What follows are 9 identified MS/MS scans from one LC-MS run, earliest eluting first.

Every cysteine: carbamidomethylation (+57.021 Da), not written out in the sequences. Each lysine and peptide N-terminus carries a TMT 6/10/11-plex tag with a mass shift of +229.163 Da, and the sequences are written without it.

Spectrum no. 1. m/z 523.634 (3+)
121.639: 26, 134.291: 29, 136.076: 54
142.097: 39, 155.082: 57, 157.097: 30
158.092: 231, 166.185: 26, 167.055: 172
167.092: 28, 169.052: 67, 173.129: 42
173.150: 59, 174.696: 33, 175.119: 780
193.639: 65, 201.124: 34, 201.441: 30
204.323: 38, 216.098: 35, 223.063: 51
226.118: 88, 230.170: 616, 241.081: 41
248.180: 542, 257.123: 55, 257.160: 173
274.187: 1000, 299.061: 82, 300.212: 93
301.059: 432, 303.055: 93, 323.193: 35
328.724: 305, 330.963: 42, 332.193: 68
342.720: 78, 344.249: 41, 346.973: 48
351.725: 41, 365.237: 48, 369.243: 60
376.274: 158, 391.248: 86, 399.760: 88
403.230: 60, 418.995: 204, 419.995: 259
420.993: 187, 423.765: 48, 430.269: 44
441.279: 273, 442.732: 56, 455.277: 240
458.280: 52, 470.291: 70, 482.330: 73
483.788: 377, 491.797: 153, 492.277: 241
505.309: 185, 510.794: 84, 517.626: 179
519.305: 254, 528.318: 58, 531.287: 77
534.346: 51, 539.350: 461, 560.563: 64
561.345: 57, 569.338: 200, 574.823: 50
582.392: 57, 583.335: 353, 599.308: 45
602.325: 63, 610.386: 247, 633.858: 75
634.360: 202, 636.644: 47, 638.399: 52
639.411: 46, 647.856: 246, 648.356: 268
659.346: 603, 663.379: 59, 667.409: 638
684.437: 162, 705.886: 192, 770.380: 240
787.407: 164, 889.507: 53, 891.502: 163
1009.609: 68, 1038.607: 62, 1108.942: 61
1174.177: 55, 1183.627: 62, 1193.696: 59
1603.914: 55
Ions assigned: 175.12 [y1]; 274.19 [y2]; 403.23 [y3]; 531.29 [y4]; 602.33 [y5]; 659.35 [y6]; 787.41 [y7]; 442.73 [y8(2+)]; 193.64 [b1(2+)]; 684.44 [b5]; 342.72 [b5(2+)]; 391.25 [b6(2+)]; 455.28 [b7(2+)]; 483.79 [b8(2+)]; 519.31 [b9(2+)]; 583.34 [b10(2+)]; 647.86 [b11(2+)]; 158.09 [y1-17]; 257.16 [y2-17]; 770.38 [y7-17]; 482.33 [b2-17]; 539.35 [b3-17]; 610.39 [b4-17]; 667.41 [b5-17]; 510.79 [b9-17(2+)]; 574.82 [b10-17(2+)]; 517.63 [precursor-17(3+)]; 155.08 [int GP]; 226.12 [int PQ]; 257.12 [int QGA]; 230.17 [intact tag]; 648.36 [b11(2+) isotope]
Possible peptides: {"RLGAGPQGAQEVR with an M+1 precursor": "99%"}
Theoretical neutral mass: 1566.8793 Da
Bond coverage: 9 of 12
Protein's organism: Homo sapiens
Order not fixed by the main ion series: L2-G5

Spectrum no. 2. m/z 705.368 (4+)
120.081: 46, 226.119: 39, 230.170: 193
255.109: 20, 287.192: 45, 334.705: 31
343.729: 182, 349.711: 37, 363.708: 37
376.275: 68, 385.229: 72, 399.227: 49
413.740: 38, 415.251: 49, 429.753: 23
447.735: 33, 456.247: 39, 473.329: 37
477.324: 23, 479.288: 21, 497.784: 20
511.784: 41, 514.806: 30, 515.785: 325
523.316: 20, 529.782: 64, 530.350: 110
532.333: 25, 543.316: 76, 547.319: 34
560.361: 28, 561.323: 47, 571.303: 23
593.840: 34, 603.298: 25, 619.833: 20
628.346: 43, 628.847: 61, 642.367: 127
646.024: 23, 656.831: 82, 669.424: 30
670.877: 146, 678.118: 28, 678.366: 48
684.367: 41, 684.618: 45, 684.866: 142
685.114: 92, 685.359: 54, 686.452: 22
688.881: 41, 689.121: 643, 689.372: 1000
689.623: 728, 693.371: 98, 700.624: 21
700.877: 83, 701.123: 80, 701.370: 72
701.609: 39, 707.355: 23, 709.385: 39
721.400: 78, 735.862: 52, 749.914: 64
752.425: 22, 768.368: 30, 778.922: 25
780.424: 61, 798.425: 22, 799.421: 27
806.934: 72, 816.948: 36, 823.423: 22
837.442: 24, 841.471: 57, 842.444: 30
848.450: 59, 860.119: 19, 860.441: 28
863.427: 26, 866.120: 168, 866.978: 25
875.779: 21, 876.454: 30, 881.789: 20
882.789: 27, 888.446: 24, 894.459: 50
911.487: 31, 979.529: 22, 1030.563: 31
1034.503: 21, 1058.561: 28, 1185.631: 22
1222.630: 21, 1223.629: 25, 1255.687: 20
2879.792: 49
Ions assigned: 376.28 [y1]; 473.33 [y2]; 530.35 [y3]; 686.45 [y4]; 343.73 [y4(2+)]; 429.75 [y6(2+)]; 479.29 [y7(2+)]; 514.81 [y8(2+)]; 543.32 [y9(2+)]; 593.84 [y10(2+)]; 642.37 [y11(2+)]; 670.88 [y12(2+)]; 721.40 [y13(2+)]; 806.93 [y15(2+)]; 287.19 [b1]; 363.71 [b5(2+)]; 911.49 [b7]; 456.25 [b7(2+)]; 1058.56 [b8]; 529.78 [b8(2+)]; 603.30 [b9(2+)]; 669.42 [y4-17]; 841.47 [y6-17]; 798.43 [y15-17(2+)]; 523.32 [b3-17]; 709.39 [b5-17]; 837.44 [b6-17]; 894.46 [b7-17]; 447.74 [b7-17(2+)]; 1030.56 [a8]; 689.12 [precursor-64(4+)]; 120.08 [imm. F]; 230.17 [intact tag]; 689.37 [precursor-64(4+) isotope]; 689.62 [precursor-64(4+) 2nd isotope]
Possible peptides: {"GPRGEQGFM(+15.99)GNTGPTGAVGDRGPK with an M+1 precursor": "98%"}
Theoretical neutral mass: 2816.4394 Da
Bond coverage: 17 of 23
Protein's organism: Homo sapiens
Order not fixed by the main ion series: P2-E5, Q6-G7, G10-N11, G19-D20

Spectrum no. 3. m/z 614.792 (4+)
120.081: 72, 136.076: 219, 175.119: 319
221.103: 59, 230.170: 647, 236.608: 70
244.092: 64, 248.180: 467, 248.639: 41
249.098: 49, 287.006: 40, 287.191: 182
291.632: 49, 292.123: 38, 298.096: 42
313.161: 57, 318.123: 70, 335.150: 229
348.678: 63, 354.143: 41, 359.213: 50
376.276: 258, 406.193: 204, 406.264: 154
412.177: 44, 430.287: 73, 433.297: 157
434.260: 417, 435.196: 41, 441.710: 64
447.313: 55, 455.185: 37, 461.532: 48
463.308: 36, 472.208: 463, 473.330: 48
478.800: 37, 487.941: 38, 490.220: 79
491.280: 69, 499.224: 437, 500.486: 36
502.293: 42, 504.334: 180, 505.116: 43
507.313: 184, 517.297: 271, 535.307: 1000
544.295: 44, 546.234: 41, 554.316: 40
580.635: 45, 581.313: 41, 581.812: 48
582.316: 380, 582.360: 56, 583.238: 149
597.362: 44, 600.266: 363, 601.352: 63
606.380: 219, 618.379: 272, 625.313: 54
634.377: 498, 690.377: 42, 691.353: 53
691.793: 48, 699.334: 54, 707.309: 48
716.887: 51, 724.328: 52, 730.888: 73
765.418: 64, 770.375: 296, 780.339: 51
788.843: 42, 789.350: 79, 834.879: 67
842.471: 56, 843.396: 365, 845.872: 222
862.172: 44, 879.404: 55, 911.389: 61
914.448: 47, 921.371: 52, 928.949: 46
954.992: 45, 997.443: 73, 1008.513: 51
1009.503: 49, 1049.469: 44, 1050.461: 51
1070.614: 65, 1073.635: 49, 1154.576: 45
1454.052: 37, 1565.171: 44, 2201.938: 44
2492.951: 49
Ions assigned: 175.12 [y1]; 335.15 [y2]; 472.21 [y3]; 236.61 [y3(2+)]; 600.27 [y4]; 699.33 [y5]; 770.38 [y6]; 724.33 [y11(2+)]; 788.84 [y12(2+)]; 845.87 [y13(2+)]; 911.39 [y14(2+)]; 287.19 [b1]; 434.26 [b2]; 535.31 [b3]; 634.38 [b4]; 765.42 [b5]; 843.40 [b12(2+)]; 318.12 [y2-17]; 455.19 [y3-17]; 583.24 [y4-17]; 292.12 [y4-17(2+)]; 780.34 [y12-17(2+)]; 517.30 [b3-18]; 834.88 [b12-17(2+)]; 406.26 [a2]; 507.31 [a3]; 606.38 [a4]; 244.09 [int NE]; 298.10 [int HC]; 435.20 [int RYD]; 120.08 [imm. F]; 136.08 [imm. Y]; 230.17 [intact tag]; 789.35 [y12(2+) isotope]
Possible peptides: {"GFTVMNENERYDAVQHCR with an M+1 precursor": "99%"}
Theoretical neutral mass: 2454.1372 Da
Bond coverage: 13 of 17
Protein's organism: Homo sapiens
Order not fixed by the main ion series: N8-D12

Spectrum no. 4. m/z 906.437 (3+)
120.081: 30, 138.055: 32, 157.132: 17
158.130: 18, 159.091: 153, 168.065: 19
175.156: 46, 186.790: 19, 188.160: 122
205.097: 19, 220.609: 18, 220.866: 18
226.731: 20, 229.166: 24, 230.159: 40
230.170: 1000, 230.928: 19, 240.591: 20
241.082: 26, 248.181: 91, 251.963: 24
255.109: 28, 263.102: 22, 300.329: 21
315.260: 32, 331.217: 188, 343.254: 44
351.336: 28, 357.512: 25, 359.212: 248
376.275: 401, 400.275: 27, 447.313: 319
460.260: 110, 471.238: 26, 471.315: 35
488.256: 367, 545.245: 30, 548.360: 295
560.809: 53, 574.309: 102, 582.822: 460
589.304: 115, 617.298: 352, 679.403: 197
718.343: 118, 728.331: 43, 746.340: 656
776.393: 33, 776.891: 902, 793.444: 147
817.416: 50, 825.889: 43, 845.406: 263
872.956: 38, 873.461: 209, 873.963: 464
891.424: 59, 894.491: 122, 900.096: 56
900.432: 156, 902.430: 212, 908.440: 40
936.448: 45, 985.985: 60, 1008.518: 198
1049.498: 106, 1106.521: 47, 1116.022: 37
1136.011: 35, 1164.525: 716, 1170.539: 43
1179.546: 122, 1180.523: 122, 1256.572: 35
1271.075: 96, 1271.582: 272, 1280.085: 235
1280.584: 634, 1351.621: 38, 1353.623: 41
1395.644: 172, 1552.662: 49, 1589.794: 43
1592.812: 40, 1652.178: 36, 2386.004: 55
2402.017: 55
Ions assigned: 376.28 [y1]; 447.31 [y2]; 548.36 [y3]; 679.40 [y4]; 793.44 [y5]; 894.49 [y6]; 582.82 [y8(2+)]; 776.89 [y11(2+)]; 936.45 [y14(2+)]; 985.99 [y15(2+)]; 1179.55 [y18(2+)]; 359.21 [b1]; 488.26 [b2]; 617.30 [b3]; 746.34 [b4]; 845.41 [b5]; 902.43 [b6]; 1049.50 [b7]; 1164.53 [b8]; 1552.66 [b11]; 574.31 [y8-17(2+)]; 825.89 [y12-17(2+)]; 1106.52 [y17-17(2+)]; 1170.54 [y18-18(2+)]; 728.33 [b4-18]; 331.22 [a1]; 460.26 [a2]; 589.30 [a3]; 718.34 [a4]; 817.42 [a5]; 900.10 [precursor-18(3+)]; 900.43 [precursor-17(3+)]; 205.10 [int GF]; 263.10 [int FD]; 545.25 [int WSDR]; 120.08 [imm. F]; 159.09 [imm. W]; 230.17 [intact tag]
Possible peptides: {"EEEEVGFDWSDRNTNMTAK with an M+1 precursor": "99%"}
Theoretical neutral mass: 2715.2852 Da
Bond coverage: 15 of 18
Protein's organism: Homo sapiens
Order not fixed by the main ion series: W9-D11, R12-N13

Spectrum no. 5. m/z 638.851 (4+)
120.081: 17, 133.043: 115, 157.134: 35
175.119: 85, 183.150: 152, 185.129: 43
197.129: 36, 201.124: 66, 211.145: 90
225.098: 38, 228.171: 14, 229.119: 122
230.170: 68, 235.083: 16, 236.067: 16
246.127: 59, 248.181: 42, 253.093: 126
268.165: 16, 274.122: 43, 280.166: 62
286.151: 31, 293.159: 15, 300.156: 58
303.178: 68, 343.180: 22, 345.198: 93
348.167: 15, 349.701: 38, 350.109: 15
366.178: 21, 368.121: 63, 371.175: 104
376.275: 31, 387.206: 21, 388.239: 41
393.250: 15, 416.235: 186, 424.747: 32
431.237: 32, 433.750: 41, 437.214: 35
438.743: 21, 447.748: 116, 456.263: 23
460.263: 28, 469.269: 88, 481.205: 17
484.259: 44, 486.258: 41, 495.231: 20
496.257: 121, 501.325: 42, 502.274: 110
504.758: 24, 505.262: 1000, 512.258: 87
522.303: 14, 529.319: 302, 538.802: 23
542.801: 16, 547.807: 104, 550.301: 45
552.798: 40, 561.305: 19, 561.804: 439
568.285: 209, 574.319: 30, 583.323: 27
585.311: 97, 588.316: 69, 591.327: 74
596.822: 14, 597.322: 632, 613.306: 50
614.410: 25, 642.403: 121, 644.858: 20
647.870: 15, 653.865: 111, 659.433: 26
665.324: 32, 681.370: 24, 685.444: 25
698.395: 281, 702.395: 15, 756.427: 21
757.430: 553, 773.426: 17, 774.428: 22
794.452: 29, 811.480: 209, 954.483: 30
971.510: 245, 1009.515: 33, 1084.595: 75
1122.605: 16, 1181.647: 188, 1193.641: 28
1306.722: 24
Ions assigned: 175.12 [y1]; 303.18 [y2]; 431.24 [y3]; 502.27 [y4]; 345.20 [b1]; 416.24 [b2]; 529.32 [b3]; 642.40 [b4]; 757.43 [b5]; 447.75 [b6(2+)]; 1009.52 [b7]; 505.26 [b7(2+)]; 1122.61 [b8]; 561.80 [b8(2+)]; 1193.64 [b9]; 597.32 [b9(2+)]; 1306.72 [b10]; 653.87 [b10(2+)]; 702.40 [b11(2+)]; 286.15 [y2-17]; 585.31 [y5-64]; 698.40 [y6-64]; 811.48 [y7-64]; 971.51 [y8-64]; 1084.60 [y9-64]; 1181.65 [y10-64]; 438.74 [b6-18(2+)]; 496.26 [b7-18(2+)]; 552.80 [b8-18(2+)]; 588.32 [b9-18(2+)]; 644.86 [b10-18(2+)]; 388.24 [a2]; 501.33 [a3]; 614.41 [a4]; 157.13 [int AL-28]; 183.15 [int LP-28]; 185.13 [int AL]; 201.12 [int LD-28]; 211.15 [int LP]; 225.10 [int DH-28]; 229.12 [int LD]; 246.13 [int LC-28]; 253.09 [int DH]; 274.12 [int LC]; 300.16 [int DLA]; 366.18 [int LDH]; 368.12 [int DHD]; 371.18 [int PLC]; 387.21 [int LCL]; 437.21 [int HDLA]; 481.21 [int LDHD]; 484.26 [int LPLC]; 133.04 [imm. C(cam)]; 230.17 [intact tag]
Possible peptides: {"DALLDHDLALPLCLLM(+15.99)AQQR with an M+1 precursor": "90%"}
Theoretical neutral mass: 2550.3501 Da
Bond coverage: 15 of 19
Protein's organism: Homo sapiens
Order not fixed by the main ion series: L12-M16

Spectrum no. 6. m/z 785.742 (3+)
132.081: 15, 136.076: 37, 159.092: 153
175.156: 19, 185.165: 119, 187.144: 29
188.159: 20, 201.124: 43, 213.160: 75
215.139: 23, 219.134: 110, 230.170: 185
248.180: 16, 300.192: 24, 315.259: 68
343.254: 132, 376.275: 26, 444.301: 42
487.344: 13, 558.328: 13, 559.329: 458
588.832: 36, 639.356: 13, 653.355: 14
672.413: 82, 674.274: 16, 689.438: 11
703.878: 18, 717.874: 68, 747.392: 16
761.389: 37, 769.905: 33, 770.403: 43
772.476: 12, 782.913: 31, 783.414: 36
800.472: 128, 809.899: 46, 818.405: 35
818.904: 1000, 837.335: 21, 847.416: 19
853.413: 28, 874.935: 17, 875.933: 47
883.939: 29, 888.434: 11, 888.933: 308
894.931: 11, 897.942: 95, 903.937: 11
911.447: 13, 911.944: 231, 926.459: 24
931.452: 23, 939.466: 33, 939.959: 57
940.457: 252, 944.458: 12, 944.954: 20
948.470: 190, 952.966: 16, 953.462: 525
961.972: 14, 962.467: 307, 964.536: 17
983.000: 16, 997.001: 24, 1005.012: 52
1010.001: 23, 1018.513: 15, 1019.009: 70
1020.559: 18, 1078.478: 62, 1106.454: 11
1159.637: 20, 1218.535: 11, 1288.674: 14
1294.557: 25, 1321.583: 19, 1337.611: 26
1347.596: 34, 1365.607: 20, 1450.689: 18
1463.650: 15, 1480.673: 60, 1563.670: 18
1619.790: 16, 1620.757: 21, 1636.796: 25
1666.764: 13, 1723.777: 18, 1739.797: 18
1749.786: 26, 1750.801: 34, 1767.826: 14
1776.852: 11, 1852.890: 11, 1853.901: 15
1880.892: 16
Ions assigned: 219.13 [y2]; 343.25 [b1]; 444.30 [b2]; 559.33 [b3]; 672.41 [b4]; 800.47 [b5]; 1020.56 [b7]; 588.83 [b8(2+)]; 653.36 [b9(2+)]; 717.87 [b10(2+)]; 761.39 [b11(2+)]; 1636.80 [b12]; 818.90 [b12(2+)]; 911.94 [b13(2+)]; 962.47 [b14(2+)]; 1019.01 [b15(2+)]; 201.12 [y2-18]; 300.19 [y3-18]; 1159.64 [b8-17]; 1288.67 [b9-17]; 809.90 [b12-18(2+)]; 953.46 [b14-18(2+)]; 1010.00 [b15-18(2+)]; 315.26 [a1]; 772.48 [a5]; 185.17 [int IV-28]; 187.14 [int TI-28]; 213.16 [int IV]; 215.14 [int TI]; 136.08 [imm. Y]; 159.09 [imm. W]; 230.17 [intact tag]
Possible peptides: {"LTDIQYGREESDWTIVLS with an M+1 precursor": "99%"}
Theoretical neutral mass: 2353.2004 Da
Bond coverage: 15 of 17
Protein's organism: Homo sapiens
Order not fixed by the main ion series: Y6-G7, L17-S18

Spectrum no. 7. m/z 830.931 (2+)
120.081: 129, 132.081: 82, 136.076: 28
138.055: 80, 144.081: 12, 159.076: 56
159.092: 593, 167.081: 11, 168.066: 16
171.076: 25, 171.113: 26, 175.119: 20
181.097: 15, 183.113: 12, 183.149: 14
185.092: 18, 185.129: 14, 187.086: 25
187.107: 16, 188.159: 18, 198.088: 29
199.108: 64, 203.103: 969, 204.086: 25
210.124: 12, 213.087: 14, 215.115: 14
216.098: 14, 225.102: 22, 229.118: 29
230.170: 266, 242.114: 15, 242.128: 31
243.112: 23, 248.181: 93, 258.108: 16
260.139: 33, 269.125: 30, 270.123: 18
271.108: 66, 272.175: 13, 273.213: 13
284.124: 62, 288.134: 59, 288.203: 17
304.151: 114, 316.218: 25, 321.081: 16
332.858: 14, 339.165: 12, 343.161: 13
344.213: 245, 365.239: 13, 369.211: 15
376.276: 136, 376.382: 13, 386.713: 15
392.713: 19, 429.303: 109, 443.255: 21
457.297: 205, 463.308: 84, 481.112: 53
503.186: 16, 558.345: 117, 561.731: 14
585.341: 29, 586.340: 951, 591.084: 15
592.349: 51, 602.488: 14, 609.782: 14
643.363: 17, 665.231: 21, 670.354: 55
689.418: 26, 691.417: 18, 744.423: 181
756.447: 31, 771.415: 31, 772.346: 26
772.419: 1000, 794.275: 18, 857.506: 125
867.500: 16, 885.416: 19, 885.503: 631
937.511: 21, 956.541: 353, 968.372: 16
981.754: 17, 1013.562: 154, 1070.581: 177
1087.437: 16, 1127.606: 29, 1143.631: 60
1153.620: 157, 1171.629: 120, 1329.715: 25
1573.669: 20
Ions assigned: 203.10 [y2]; 304.15 [y3]; 344.21 [b1]; 457.30 [b2]; 586.34 [b3]; 772.42 [b4]; 885.50 [b5]; 956.54 [b6]; 1013.56 [b7]; 1070.58 [b8]; 1171.63 [b9]; 185.09 [y2-18]; 867.50 [b5-18]; 1153.62 [b9-18]; 316.22 [a1]; 429.30 [a2]; 558.35 [a3]; 744.42 [a4]; 857.51 [a5]; 1143.63 [a9]; 159.08 [int GT]; 171.11 [int TP-28]; 181.10 [int TP-18]; 185.13 [int IA]; 198.09 [int GGT-18]; 199.11 [int TP]; 216.10 [int GGT]; 260.14 [int TW-28]; 270.12 [int TW-18]; 288.13 [int TW]; 159.09 [imm. W]; 230.17 [intact tag]
Possible peptides: {"NLEWIAGGTWTPS": "99%"}
Theoretical neutral mass: 1659.8460 Da
Bond coverage: 11 of 12
Protein's organism: Homo sapiens
Order not fixed by the main ion series: P12-S13

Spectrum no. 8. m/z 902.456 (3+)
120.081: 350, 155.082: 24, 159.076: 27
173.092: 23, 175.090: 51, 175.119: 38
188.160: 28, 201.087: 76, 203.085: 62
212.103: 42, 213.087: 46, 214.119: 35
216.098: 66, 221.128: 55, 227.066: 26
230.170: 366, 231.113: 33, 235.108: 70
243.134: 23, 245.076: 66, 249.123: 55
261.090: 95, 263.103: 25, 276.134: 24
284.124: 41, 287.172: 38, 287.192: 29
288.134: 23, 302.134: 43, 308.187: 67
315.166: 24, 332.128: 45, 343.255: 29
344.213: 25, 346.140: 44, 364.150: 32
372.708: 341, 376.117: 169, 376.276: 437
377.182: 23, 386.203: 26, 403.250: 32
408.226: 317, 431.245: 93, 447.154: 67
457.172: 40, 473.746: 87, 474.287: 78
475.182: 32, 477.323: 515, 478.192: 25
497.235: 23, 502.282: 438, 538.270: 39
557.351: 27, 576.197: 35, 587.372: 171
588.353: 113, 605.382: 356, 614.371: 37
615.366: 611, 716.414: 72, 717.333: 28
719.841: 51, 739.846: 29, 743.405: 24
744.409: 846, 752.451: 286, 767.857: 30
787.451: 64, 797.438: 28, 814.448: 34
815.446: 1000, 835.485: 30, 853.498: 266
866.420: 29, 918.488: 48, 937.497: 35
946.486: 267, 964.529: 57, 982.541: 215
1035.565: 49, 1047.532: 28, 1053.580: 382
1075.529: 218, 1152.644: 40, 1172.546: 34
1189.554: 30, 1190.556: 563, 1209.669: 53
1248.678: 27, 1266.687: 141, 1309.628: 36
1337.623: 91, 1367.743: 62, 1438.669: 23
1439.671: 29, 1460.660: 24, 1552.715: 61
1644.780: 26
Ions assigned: 376.28 [y1]; 477.32 [y2]; 605.38 [y3]; 752.45 [y4]; 853.50 [y5]; 982.54 [y6]; 1053.58 [y7]; 1152.64 [y8]; 1209.67 [y9]; 1266.69 [y10]; 1367.74 [y11]; 287.19 [b1]; 344.21 [b2]; 431.25 [b3]; 502.28 [b4]; 615.37 [b5]; 744.41 [b6]; 815.45 [b7]; 946.49 [b8]; 1075.53 [b9]; 1190.56 [b10]; 1337.62 [b11]; 1438.67 [b12]; 1552.72 [b14]; 587.37 [y3-18]; 588.35 [y3-17]; 835.49 [y5-18]; 964.53 [y6-18]; 1035.57 [y7-18]; 1248.68 [y10-18]; 797.44 [b7-18]; 1172.55 [b10-18]; 403.25 [a3]; 474.29 [a4]; 716.41 [a6]; 787.45 [a7]; 918.49 [a8]; 1047.53 [a9]; 1309.63 [a11]; 159.08 [int SA]; 173.09 [int EA-28]; 175.09 [int AM-28]; 201.09 [int EA]; 203.09 [int AM]; 214.12 [int GGV]; 216.10 [int GSA]; 221.13 [int FT-28]; 227.07 [int ED-18]; 231.11 [int FT-18]; 235.11 [int DF-28]; 243.13 [int IE]; 245.08 [int ED]; 249.12 [int FT]; 261.09 [int ME]; 263.10 [int DF]; 276.13 [int FQ]; 284.12 [int AET-18]; 302.13 [int AET]; 315.17 [int TGGV]; 332.13 [int EAM]; 346.14 [int DFT-18]; 364.15 [int DFT]; 376.12 [int MED]; 377.18 [int TFQ]; 447.15 [int AMED]; 120.08 [imm. F]; 230.17 [intact tag]; 1439.67 [b12 isotope]
Possible peptides: {"GGSAIEAMEDFTGGVAETFQTK with an M+1 precursor": "99%"}
Theoretical neutral mass: 2703.3467 Da
Bond coverage: 21 of 21
Protein's organism: Homo sapiens
Order not fixed by the main ion series: none

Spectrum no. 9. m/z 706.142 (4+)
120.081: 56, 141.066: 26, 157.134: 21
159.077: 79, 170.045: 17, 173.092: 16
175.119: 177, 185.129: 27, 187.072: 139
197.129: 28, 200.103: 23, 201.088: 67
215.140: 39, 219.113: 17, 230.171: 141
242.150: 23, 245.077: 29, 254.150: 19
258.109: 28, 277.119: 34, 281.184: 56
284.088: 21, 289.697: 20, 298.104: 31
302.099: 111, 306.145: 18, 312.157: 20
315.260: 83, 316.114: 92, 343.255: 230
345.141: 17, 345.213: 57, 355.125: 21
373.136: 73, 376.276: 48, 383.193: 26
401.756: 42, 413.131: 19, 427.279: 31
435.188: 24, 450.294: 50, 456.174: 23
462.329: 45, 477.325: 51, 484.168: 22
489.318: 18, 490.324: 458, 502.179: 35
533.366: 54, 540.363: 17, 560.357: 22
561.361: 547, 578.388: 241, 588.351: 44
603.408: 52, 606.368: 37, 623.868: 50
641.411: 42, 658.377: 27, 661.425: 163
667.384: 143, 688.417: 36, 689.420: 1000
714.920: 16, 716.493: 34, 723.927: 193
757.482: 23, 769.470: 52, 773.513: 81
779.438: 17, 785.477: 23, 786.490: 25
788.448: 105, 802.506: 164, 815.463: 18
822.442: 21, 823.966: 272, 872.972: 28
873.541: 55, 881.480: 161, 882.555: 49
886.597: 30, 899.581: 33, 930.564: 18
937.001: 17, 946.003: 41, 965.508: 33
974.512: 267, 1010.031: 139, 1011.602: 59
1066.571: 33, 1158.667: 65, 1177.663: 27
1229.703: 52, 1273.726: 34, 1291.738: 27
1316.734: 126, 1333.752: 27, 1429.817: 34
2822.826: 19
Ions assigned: 175.12 [y1]; 786.49 [y6]; 899.58 [y7]; 450.29 [y7(2+)]; 588.35 [y9(2+)]; 623.87 [y10(2+)]; 1333.75 [y11]; 667.38 [y11(2+)]; 723.93 [y12(2+)]; 788.45 [y13(2+)]; 823.97 [y14(2+)]; 881.48 [y15(2+)]; 946.00 [y16(2+)]; 974.51 [y17(2+)]; 1010.03 [y18(2+)]; 1066.57 [y19(2+)]; 343.26 [b1]; 490.32 [b2]; 561.36 [b3]; 689.42 [b4]; 802.51 [b5]; 873.54 [b6]; 930.56 [b7]; 427.28 [y3-17]; 540.36 [y4-17]; 641.41 [y5-17]; 769.47 [y6-17]; 882.56 [y7-17]; 1011.60 [y8-17]; 1158.67 [y9-17]; 1229.70 [y10-17]; 1316.73 [y11-17]; 658.38 [y11-18(2+)]; 1429.82 [y12-17]; 714.92 [y12-18(2+)]; 779.44 [y13-18(2+)]; 872.97 [y15-17(2+)]; 937.00 [y16-18(2+)]; 965.51 [y17-18(2+)]; 785.48 [b5-17]; 315.26 [a1]; 462.33 [a2]; 533.37 [a3]; 661.43 [a4]; 141.07 [int SA-18]; 157.13 [int LA-28]; 159.08 [int SA]; 173.09 [int AE-28]; 185.13 [int LA]; 187.07 [int GE]; 197.13 [int TI-18]; 200.10 [int AQ]; 201.09 [int AE]; 215.14 [int TI]; 219.11 [int FA]; 242.15 [int QL]; 245.08 [int ED]; 258.11 [int AGE]; 277.12 [int FE]; 284.09 [int GED-18]; 298.10 [int EDA-18]; 302.10 [int GED]; 306.15 [int SAF]; 316.11 [int EDA]; 373.14 [int AGED]; 435.19 [int SAFE]; 120.08 [imm. F]; 230.17 [intact tag]
Possible peptides: {"LFAQLAGEDAEISAFELQTILRR with an M+1 precursor": "99%"}
Theoretical neutral mass: 2819.5384 Da
Bond coverage: 17 of 22
Protein's organism: Homo sapiens
Order not fixed by the main ion series: F15-E16, Q18-R22

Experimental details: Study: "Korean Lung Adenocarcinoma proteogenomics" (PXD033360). Sampled organism(s): Homo sapiens. Conditions of this sample: material: lung tissue; clinical group: never-smoker lung adenocarcinoma without EGFR or ALK alteration; extract: tryptic peptides, high-pH reversed-phase fraction, global proteome; fraction: 12. Peptides were produced with trypsin as the protease. Tandem mass spectra were obtained on Q Exactive by means of HCD fragmentation.